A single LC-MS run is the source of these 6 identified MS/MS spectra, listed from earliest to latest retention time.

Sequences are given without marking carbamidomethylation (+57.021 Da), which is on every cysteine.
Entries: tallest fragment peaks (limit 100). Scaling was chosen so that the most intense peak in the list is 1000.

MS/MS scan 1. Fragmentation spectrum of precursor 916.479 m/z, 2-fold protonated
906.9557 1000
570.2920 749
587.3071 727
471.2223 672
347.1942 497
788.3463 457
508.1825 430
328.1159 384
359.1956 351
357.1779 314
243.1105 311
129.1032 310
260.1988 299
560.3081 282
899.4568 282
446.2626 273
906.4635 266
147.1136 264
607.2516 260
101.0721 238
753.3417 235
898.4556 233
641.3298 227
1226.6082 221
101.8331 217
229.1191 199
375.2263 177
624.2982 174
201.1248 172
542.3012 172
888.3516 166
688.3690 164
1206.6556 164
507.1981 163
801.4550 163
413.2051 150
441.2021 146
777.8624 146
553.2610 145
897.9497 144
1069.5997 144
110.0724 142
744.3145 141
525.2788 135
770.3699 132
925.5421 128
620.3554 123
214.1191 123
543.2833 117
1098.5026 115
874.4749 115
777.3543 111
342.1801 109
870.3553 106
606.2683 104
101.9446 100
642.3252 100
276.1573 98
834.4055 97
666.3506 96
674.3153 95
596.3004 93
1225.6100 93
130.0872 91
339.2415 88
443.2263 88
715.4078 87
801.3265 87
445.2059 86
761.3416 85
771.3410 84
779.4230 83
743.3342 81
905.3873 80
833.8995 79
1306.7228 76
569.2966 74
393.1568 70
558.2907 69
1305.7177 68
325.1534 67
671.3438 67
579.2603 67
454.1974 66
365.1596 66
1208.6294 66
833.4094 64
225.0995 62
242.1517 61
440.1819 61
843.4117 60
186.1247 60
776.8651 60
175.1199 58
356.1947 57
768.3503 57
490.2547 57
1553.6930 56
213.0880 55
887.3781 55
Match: QGSHDVHGSPLKPDDIK at M+2 (0.90)
PTMs: none | Monoisotopic mass: 1828.9068 Da | Bonds covered: 10 of 16 | Residues the ladder does not order: Q1-D5, G8-S9, P10-L11
Identified fragments: 101.07 [a1], 110.07 [H immonium], 129.10 [y1-H2O], 130.09 [y1-NH3], 147.11 [y1], 260.20 [y2], 328.12 [int PDD], 339.24 [int PLK], 375.23 [y3], 393.16 [b4-NH3], 441.20 [int PDDI], 490.25 [y4], 507.20 [b5-H2O], 508.18 [b5-NH3], 569.30 [y5-H2O], 587.31 [y5], 606.27 [b6-H2O], 607.25 [b6-NH3], 666.35 [int PLKPDD], 715.41 [y6], 743.33 [b7-H2O], 744.31 [b7-NH3], 761.34 [b7], 776.87 [b15-H2O++], 777.35 [b15-NH3++], 777.86 [b15-NH3++ 13C], 801.33 [b8-NH3], 833.41 [b16-H2O++], 833.90 [b16-NH3++], 834.41 [b16-NH3++ 13C], 887.38 [b9-H2O], 905.39 [b9], 906.46 [p-H2O++], 906.96 [p-NH3++], 925.54 [y8], 1069.60 [y10], 1098.50 [b11-NH3], 1206.66 [y11], 1225.61 [b12-H2O], 1226.61 [b12-NH3], 1305.72 [y12], 1306.72 [y12 13C]

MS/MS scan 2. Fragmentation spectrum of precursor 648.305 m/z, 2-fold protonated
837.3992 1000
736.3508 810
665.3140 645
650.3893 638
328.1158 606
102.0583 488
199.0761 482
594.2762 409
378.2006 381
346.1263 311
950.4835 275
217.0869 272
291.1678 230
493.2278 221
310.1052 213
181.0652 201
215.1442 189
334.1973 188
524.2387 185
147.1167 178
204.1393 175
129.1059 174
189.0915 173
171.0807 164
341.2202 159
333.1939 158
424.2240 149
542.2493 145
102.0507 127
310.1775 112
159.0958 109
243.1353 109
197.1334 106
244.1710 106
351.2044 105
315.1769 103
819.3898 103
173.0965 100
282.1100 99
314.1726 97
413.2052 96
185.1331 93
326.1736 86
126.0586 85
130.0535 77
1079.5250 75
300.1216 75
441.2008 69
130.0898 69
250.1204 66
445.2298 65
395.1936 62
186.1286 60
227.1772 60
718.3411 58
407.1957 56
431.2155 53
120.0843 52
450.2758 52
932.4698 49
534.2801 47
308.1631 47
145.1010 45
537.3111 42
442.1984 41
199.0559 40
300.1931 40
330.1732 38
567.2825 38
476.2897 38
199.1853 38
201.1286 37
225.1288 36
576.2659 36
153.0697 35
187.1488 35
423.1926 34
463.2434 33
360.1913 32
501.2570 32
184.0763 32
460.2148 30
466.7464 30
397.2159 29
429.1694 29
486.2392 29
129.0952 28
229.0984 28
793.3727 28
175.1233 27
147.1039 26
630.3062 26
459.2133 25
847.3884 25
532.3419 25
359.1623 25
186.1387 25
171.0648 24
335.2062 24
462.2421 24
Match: Q[Deamidated]SELTAATDSSGK (0.99)
PTMs: deamidation on Q1 | Monoisotopic mass: 1294.5889 Da | Bonds covered: 9 of 12 | Residues the ladder does not order: Q1-S2, S11-K13
Identified fragments: 243.14 [int EL], 291.17 [y3], 328.12 [b3-H2O], 346.13 [b3], 360.19 [y4-H2O], 378.20 [y4], 431.22 [a4], 441.20 [b4-H2O], 459.21 [b4], 493.23 [y5], 542.25 [b5-H2O], 576.27 [y6-H2O], 594.28 [y6], 665.31 [y7], 718.34 [y8-H2O], 736.35 [y8], 819.39 [y9-H2O], 837.40 [y9], 932.47 [y10-H2O], 950.48 [y10], 1079.53 [y11]

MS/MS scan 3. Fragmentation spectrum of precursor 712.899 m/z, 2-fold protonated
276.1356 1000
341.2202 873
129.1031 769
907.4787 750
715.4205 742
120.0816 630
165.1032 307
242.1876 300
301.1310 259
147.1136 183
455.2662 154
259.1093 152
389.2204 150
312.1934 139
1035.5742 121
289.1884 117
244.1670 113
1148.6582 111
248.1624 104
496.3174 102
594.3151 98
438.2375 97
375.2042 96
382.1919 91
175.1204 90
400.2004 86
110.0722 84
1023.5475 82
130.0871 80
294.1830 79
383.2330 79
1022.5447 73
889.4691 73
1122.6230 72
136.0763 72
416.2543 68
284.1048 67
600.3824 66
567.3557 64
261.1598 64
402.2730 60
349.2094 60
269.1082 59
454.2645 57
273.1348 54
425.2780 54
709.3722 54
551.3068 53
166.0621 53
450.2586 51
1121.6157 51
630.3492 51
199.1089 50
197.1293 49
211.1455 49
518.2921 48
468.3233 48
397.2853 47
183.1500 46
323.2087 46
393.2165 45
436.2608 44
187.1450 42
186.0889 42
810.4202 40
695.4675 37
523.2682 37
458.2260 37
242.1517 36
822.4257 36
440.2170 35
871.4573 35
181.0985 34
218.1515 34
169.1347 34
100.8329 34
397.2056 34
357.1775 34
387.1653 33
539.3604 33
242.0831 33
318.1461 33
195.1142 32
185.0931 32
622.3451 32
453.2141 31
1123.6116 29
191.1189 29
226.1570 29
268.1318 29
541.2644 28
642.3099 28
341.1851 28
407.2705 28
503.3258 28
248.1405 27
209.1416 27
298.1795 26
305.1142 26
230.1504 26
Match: FQLKPTSATTTTK at M+1 (0.99)
PTMs: none | Monoisotopic mass: 1422.7718 Da | Bonds covered: 11 of 12 | Residues the ladder does not order: F1-Q2
Identified fragments: 120.08 [F immonium], 129.10 [y1-H2O], 130.09 [y1-NH3], 147.11 [y1], 181.10 [int PT-H2O], 199.11 [int PT], 226.16 [int KP], 230.15 [y2-H2O], 242.15 [int QL], 242.19 [int LK], 248.14 [a2], 248.16 [y2], 259.11 [b2-NH3], 276.14 [b2], 349.21 [y3], 357.18 [int PTSA], 389.22 [b3], 393.22 [b7-NH3++], 397.21 [y8-NH3++], 450.26 [y4], 458.23 [int PTSAT], 518.29 [y10++], 551.31 [y5], 622.35 [y6], 630.35 [y12-NH3++], 709.37 [y7], 715.42 [b6], 810.42 [y8], 889.47 [y9-H2O], 907.48 [y9], 1035.57 [y10], 1148.66 [y11]

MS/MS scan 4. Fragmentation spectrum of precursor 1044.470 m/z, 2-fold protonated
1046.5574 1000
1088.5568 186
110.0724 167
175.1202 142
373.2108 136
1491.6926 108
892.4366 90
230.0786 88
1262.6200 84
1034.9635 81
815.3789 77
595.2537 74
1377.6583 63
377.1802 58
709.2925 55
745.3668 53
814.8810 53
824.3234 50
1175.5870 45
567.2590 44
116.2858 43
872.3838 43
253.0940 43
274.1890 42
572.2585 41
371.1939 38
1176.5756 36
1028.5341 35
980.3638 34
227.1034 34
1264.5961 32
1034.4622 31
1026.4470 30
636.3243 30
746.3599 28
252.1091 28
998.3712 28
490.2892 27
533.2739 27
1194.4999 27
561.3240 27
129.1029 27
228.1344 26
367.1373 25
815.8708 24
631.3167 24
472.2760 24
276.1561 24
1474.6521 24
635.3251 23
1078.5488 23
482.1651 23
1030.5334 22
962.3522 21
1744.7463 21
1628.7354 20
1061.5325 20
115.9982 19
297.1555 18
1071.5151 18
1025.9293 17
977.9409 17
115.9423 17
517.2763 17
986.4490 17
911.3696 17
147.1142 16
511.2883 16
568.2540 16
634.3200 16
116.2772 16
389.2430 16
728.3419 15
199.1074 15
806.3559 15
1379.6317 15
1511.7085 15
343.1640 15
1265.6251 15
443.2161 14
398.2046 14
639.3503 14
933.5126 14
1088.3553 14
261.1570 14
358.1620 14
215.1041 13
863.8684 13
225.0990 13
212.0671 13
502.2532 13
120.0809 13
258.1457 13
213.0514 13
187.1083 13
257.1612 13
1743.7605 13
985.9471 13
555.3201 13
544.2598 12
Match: DNIDHNDSSPVFNNNEVR at M+2 (0.99)
PTMs: none | Monoisotopic mass: 2084.9148 Da | Bonds covered: 15 of 17 | Residues the ladder does not order: P10-V11, N15-E16
Identified fragments: 110.07 [H immonium], 120.08 [F immonium], 175.12 [y1], 212.07 [b2-H2O], 213.05 [b2-NH3], 225.10 [int DH-CO], 228.13 [int NI], 230.08 [b2], 252.11 [int HN], 253.09 [int DH], 257.16 [y2-NH3], 274.19 [y2], 343.16 [b3], 367.14 [int DHN], 371.19 [int SSPV], 482.17 [int DHND], 517.28 [y4], 567.26 [a5], 595.25 [b5], 631.32 [y5], 709.29 [b6], 728.34 [y6-NH3], 745.37 [y6], 746.36 [y13++], 806.36 [y14-NH3++], 814.88 [y14++], 815.38 [y14++ 13C], 824.32 [b7], 863.87 [y15-NH3++], 872.38 [y15++], 892.44 [y7], 911.37 [b8], 980.36 [b9-H2O], 985.95 [y17++], 986.45 [y17++ 13C], 998.37 [b9], 1034.46 [p-H2O++], 1034.96 [p-NH3++], 1071.52 [y9-NH3], 1088.56 [y9], 1175.59 [y10], 1194.50 [b11], 1262.62 [y11], 1377.66 [y12], 1474.65 [y13-NH3], 1491.69 [y13], 1628.74 [y14], 1743.76 [y15]

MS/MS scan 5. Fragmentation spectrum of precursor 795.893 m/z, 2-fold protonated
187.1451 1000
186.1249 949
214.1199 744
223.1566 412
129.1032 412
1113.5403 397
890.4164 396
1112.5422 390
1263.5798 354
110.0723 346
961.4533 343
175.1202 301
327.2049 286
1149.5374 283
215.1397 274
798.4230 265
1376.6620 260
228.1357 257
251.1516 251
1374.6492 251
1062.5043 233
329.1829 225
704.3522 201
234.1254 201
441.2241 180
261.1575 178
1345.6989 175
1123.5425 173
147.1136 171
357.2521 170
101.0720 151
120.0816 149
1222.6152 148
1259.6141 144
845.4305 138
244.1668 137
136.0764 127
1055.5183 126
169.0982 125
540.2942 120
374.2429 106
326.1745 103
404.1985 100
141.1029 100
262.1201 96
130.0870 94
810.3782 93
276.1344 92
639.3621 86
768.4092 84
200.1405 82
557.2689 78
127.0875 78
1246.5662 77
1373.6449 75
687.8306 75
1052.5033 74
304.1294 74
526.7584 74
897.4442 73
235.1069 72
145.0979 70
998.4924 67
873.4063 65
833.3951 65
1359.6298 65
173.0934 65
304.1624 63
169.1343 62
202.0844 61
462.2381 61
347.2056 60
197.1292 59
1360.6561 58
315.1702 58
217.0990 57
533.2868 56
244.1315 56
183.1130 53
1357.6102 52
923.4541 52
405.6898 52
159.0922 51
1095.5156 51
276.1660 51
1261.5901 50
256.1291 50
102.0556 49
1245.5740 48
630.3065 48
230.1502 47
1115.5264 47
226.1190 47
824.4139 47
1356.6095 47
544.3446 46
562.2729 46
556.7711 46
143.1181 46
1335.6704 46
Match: NVLNSTAGEGNWATR at M+1 (0.99)
PTMs: none | Monoisotopic mass: 1588.7594 Da | Bonds covered: 12 of 14 | Residues the ladder does not order: N1-V2, G10-N11
Identified fragments: 102.06 [E immonium], 159.09 [W immonium], 175.12 [y1], 186.12 [a2], 214.12 [b2], 276.17 [y2], 315.17 [int LNS], 327.20 [b3], 347.21 [y3], 533.29 [y4], 630.31 [y5-NH3], 704.35 [y6], 833.40 [y7], 890.42 [y8], 961.45 [y9], 1062.50 [y10], 1149.54 [y11], 1245.57 [y12-H2O], 1263.58 [y12], 1359.63 [y13-NH3], 1376.66 [y13]

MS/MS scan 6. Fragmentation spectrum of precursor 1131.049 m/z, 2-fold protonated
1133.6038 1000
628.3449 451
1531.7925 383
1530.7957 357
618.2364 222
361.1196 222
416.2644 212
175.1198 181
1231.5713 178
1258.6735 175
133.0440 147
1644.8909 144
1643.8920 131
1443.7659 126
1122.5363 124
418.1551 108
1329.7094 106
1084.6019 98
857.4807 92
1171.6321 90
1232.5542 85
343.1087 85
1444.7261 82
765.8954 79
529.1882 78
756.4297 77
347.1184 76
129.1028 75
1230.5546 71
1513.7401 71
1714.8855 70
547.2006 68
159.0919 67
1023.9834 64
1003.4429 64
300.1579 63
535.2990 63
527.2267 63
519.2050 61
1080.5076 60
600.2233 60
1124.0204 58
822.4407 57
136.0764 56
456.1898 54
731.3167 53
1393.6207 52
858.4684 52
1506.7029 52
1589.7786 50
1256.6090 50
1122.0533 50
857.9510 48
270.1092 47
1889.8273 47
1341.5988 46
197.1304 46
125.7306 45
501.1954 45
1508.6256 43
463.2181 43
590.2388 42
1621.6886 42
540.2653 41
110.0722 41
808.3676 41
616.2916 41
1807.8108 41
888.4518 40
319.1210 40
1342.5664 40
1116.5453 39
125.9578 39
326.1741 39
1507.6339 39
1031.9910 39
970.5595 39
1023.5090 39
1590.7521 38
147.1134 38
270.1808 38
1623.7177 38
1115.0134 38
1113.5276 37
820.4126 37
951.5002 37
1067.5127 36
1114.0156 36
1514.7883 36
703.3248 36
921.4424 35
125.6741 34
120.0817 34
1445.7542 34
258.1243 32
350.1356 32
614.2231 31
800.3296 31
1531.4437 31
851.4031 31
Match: EACWAISNASSGGLTKPDQIR (0.90)
PTMs: only the fixed ones | Monoisotopic mass: 2260.0906 Da | Bonds covered: 15 of 20 | Residues the ladder does not order: E1-C3, P17-D18, Q19-I20
Identified fragments: 133.04 [C(cam) immonium], 159.09 [W immonium], 175.12 [y1], 258.12 [int WA], 319.12 [int CW-CO], 343.11 [b3-H2O], 347.12 [int CW], 361.12 [b3], 416.26 [y3], 418.16 [int ACW], 519.21 [a4], 529.19 [b4-H2O], 547.20 [b4], 590.24 [a5], 600.22 [b5-H2O], 618.24 [b5], 628.34 [y5], 703.32 [a6], 731.32 [b6], 756.43 [y6], 765.90 [y15++], 800.33 [b7-H2O], 808.37 [b16-H2O++], 822.44 [y16++], 857.48 [y7], 857.95 [y17++], 970.56 [y8], 1003.44 [b9], 1084.60 [y10], 1122.05 [p-H2O++], 1122.54 [p-NH3++], 1171.63 [y11], 1258.67 [y12], 1329.71 [y13], 1443.77 [y14], 1513.74 [y15-NH3], 1530.80 [y15], 1531.79 [y15 13C], 1643.89 [y16], 1644.89 [y16 13C], 1714.89 [y17]

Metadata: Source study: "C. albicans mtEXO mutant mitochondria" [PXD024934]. Organism(s): Candida albicans. Experimental condition: material: isolated mitochondria; extract: FASP trypsin digest. Enzyme: trypsin. Acquired on LTQ Orbitrap Elite with HCD.